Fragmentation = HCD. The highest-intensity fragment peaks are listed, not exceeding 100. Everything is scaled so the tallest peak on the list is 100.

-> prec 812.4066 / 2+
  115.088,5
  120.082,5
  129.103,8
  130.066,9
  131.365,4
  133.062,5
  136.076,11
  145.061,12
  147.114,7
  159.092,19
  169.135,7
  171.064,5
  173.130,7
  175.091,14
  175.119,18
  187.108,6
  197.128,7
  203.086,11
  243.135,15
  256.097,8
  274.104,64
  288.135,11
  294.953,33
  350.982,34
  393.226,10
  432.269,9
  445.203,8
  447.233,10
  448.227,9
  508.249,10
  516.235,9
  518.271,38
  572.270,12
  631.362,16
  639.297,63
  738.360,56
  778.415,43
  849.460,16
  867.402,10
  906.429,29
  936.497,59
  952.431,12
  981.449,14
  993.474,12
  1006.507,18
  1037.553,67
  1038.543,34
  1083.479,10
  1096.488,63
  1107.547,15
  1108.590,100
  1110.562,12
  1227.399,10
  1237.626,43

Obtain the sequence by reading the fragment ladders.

Precursor (2+) at m/z 812.4066: neutral mass 1622.799 Da.

Beginning at water plus a proton (19.018), read the y ions from the C-terminus:
y1 175.119: +156.101 = R
y? 447.233: +272.114 = a gap, left open
y? 518.271: +71.038 = A
y? 631.362: +113.091 = L/I
y? 778.415: +147.053 = F
y? 849.460: +71.045 = A
y? 936.497: +87.037 = S
y? 1037.553: +101.056 = T
y? 1108.590: +71.037 = A
y? 1237.626: +129.036 = E
From the last y ion to the whole peptide (MH+): 386.18 = a gap, left open

b series read N-terminus first; origin at a proton (1.007):
b2 145.061: +144.054 = a gap that may be G + S (this step gives no order)
b3 274.104: +129.043 = E
b5 516.235: +242.131 = a gap that may be E + L/I, or K + N (this step gives no order)
b? 993.474: +477.239 = a gap, left open

Given the precursor mass, the b ion at 274.104 and the y ion at 1237.626 break bonds that are 113.08 apart: L/I

Reading, N- to C-terminus: {144.054}ELEATSAFLA{272.114}R (unresolved stretches are given as masses). Leu and Ile weigh the same, so both are written L.

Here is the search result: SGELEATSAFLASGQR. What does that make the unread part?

SG weighs 144.053, for the gap of 144.054.
SGQ weighs 272.112, for the gap of 272.114.
Whole peptide: calculated 1622.790 Da, measured 1622.799.

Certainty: 99%
Annotated peaks: 175.119 is y1; 447.233 is y4; 518.271 is y5; 631.362 is y6; 778.415 is y7; 849.460 is y8; 936.497 is y9; 1037.553 is y10; 1108.590 is y11; 1237.626 is y12; 145.061 is b2; 274.104 is b3; 516.235 is b5; 993.474 is b10; 256.097 is b3-H2O; 243.135 is internal-EL; 120.082 is imm(F)